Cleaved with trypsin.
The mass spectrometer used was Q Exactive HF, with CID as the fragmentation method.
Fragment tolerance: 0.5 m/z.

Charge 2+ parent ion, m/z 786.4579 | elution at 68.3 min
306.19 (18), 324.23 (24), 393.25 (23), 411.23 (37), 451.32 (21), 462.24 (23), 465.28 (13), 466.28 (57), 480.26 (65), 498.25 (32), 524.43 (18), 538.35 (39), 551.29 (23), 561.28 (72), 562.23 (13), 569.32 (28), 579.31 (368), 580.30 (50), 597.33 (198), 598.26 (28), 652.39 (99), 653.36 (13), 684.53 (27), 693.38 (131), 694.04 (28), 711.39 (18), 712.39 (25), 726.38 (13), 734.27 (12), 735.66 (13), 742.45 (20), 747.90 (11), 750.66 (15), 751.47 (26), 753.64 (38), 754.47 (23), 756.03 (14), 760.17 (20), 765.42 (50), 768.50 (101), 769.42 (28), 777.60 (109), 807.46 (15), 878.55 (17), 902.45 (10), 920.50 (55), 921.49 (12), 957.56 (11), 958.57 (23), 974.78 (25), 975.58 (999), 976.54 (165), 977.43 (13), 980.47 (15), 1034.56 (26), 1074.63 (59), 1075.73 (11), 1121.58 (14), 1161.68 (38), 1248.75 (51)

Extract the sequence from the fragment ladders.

The precursor m/z of 786.4579 at charge 2+ translates to a neutral mass of 1570.901 Da.

Reading the y ions from the C-terminus, with water plus a proton (19.018) as the start:
y1 451.32: +432.30 = K(+304.21)
y2 538.35: +87.03 = S
y3 652.39: +114.04 = N
y4 765.42: +113.03 = L/I
y5 878.55: +113.13 = L/I
y6 975.58: +97.03 = P
y7 1074.63: +99.05 = V
y8 1161.68: +87.05 = S
y9 1248.75: +87.07 = S
The whole peptide (MH+) lies 323.16 above the last y ion, matching a mass that would fit C(+57.02) + Y, or H + W

Start at 1.007 (a proton) and follow the b series from the N-terminus:
b? 324.23: +323.22 = a mass that would fit C(+57.02) + Y, or H + W
b? 411.23: +87.00 = S
b? 498.25: +87.02 = S
b? 597.33: +99.08 = V
b? 807.46: +210.13 = a mass that would fit L/I + P
b? 920.50: +113.04 = L/I
b? 1034.56: +114.06 = N
b? 1121.58: +87.02 = S
MH+ minus water minus the last b ion: 432.32 = K(+304.21)

Reading, N- to C-terminus: [323.22 Da]SSVPLLNSK[TMTpro] (unresolved stretches are given as masses). Any L could be I.

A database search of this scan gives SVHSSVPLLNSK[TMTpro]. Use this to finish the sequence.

SVH weighs 323.159, for the gap of 323.22.
Whole peptide: calculated 1570.900 Da, measured 1570.901.

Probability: 99%
Marked peaks: y1+ (451.32) | y2+ (538.35) | y3+ (652.39) | y4+ (765.42) | y5+ (878.55) | y6+ (975.58) | y7+ (1074.63) | y8+ (1161.68) | y9+ (1248.75) | y10++ (693.38) | b3+ (324.23) | b4+ (411.23) | b5+ (498.25) | b6+ (597.33) | b8+ (807.46) | b9+ (920.50) | b10+ (1034.56) | b11+ (1121.58) | y6-NH3+ (958.57) | b4-H2O+ (393.25) | b5-H2O+ (480.26) | b6-H2O+ (579.31) | a6+ (569.32) | p-H2O++ (777.60) | b6+ isotope (598.26) | y3+ isotope (653.36) | b9+ isotope (921.49) | y6+ isotope (976.54) | y7+ isotope (1075.73)